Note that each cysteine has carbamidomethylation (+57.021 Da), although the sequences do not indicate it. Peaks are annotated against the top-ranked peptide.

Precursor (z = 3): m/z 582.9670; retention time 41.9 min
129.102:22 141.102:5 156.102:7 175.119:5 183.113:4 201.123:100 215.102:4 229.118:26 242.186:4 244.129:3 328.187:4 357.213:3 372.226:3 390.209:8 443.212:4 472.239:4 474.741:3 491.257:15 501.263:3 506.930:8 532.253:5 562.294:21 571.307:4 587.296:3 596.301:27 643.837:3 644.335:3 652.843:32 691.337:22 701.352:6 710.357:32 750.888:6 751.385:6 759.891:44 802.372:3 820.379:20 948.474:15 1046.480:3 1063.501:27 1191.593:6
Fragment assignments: y1 = 175.119, a2 = 201.123, internal-VD = 215.102, b2 = 229.118, internal-IK = 242.186, internal-KD = 244.129, b3 = 328.187, internal-DIK = 357.213, internal-KDK = 372.226, y3 = 390.209, b4 = 443.212, internal-DIKD = 472.239, y8++ = 474.741, y4 = 491.257, internal-KDKE = 501.263, y13+++ = 506.930, y9++ = 532.253, y5 = 562.294, y10-H2O++ = 587.296, y10++ = 596.301, y11-H2O++ = 643.837, y11-NH3++ = 644.335, y11++ = 652.843, y6 = 691.337, y12-H2O++ = 701.352, y12++ = 710.357, y13-H2O++ = 750.888, y13-NH3++ = 751.385, y13++ = 759.891, y7-H2O = 802.372, y7 = 820.379, y8 = 948.474, y9-NH3 = 1046.480, y9 = 1063.501, y10 = 1191.593
Likeliest peptide: DIVDIKDKEEATTNR, probability 99%
Modifications: none
Elemental formula: C72H123N21O29
Calculated monoisotopic mass: 1745.8796 Da
Precursor error: -0.2 ppm
Bonds covered: 12 of 14
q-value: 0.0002
Protein: Membrane-bound lytic murein transglycosylase D (PBR_0735, D8DT56)
Position in protein: 362-376

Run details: Species of origin: Segatella baroniae B14. Conditions of this sample: strain: B14; material: cells; medium: M2-B. The protein sample was treated with trypsin for digestion. Mass spectrometer Q Exactive HF, fragmentation HCD.